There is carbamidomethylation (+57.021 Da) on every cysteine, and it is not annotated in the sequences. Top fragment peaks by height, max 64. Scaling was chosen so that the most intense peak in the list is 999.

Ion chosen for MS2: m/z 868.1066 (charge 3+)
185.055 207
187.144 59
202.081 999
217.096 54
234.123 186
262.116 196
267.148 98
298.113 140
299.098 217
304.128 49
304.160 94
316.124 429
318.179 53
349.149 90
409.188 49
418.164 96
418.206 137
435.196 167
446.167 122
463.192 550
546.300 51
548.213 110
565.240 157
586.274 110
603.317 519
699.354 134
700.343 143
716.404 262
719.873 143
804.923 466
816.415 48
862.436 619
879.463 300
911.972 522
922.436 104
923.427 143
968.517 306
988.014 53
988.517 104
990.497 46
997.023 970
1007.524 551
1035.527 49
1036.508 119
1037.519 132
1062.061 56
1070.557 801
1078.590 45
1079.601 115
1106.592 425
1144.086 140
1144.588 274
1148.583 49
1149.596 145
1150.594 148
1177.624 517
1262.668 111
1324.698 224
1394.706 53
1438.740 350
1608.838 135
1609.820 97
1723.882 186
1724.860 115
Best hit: NSNFFGLVDGLNFAVQYLGKNER, 0.99
PTMs: none | Chemical formula: C118H176N32O35 | Monoisotopic mass: 2601.2976 Da | Precursor error: +0.1 ppm | Matched intensity: 82% | Bond coverage: 19 of 22 | Protein match: Outer membrane porin F (ompF, P02931) | Position in protein: 163-185 | Species: Escherichia coli | Order not fixed by the main ion series: N1-S2, G10-L11, E22-R23
Annotation: 304.160 = y2, 418.206 = y3, 546.300 = y4, 603.317 = y5, 716.404 = y6, 879.463 = y7, 1007.524 = y8, 1106.592 = y9, 1177.624 = y10, 1324.698 = y11, 1438.740 = y12, 719.873 = y12++, 1608.838 = y14, 804.923 = y14++, 1723.882 = y15, 862.436 = y15++, 911.972 = y16++, 968.517 = y17++, 997.023 = y18++, 1070.557 = y19++, 1144.086 = y20++, 202.081 = b2, 316.124 = b3, 463.192 = b4, 990.497 = y8-NH3, 988.014 = y18-H2O++, 988.517 = y18-NH3++, 185.055 = b2-NH3, 298.113 = b3-H2O, 299.098 = b3-NH3, 446.167 = b4-NH3, 435.196 = a4, 234.123 = internal NF-CO, 262.116 = internal NF, 318.179 = internal FGL, 349.149 = internal SNF, 409.188 = internal NFF, 1144.588 = y20++ iso1

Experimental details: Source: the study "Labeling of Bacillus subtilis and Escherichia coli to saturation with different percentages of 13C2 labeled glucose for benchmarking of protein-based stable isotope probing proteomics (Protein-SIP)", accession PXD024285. Species in the dataset: Escherichia coli and Bacillus subtilis subsp. subtilis 6051-HGW. Recorded for this sample: strain: K12; material: cells; medium: M9 minimal medium with glucose; treatment: glucose-2-13C labeling; dose: 0% 13C2 glucose (natural abundance). Digestion was done with trypsin. The peptide ions were fragmented by HCD; the mass spectrometer was Q Exactive Plus.